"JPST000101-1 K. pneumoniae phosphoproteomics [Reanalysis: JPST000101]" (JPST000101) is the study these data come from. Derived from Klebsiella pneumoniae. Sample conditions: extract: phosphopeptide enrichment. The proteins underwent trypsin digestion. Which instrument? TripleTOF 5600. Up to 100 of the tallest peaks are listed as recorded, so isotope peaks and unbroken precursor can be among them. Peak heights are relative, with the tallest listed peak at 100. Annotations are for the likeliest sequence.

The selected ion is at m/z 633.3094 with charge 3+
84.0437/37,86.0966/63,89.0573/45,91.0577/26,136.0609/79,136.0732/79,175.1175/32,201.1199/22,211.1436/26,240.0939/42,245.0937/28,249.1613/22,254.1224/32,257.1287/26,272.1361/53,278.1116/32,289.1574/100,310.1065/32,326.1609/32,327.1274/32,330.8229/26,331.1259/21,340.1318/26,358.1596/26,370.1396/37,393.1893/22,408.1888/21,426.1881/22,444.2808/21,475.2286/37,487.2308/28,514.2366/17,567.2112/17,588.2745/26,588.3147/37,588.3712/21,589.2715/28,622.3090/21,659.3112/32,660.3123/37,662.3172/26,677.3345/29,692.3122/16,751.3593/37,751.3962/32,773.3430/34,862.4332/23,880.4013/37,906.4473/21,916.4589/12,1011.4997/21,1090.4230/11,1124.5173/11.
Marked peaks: y1 +R at 175.1175; y2 +N at 289.1574; y4 +AD at 475.2286; y5 +I at 588.3147; y6 +Y at 751.3593; y7 +E at 880.4013; y9 +LM at 1124.5173; b2 +QQ at 257.1287; b6 at 677.3345; y2-NH3 at 272.1361; b2-NH3 at 240.0939; b3-NH3 at 327.1274; b5-H2O at 588.2745; b5-NH3 at 589.2715; b6-H2O at 659.3112; internal PL at 211.1436; imm. E-H2O at 84.0437; imm. L/I at 86.0966; imm. Y at 136.0732
Best hit: QQSVYAPLMEYIADNR, 99%
Elemental formula: C83H128N22O27S | Monoisotopic mass: 1896.9040 Da | Precursor mass error: +1.2 ppm | Backbone bonds with an ion: 9 of 15 | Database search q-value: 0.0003 | Protein's organism: Klebsiella pneumoniae | Order not fixed by the main ion series: S3-A6, L8-M9, A13-D14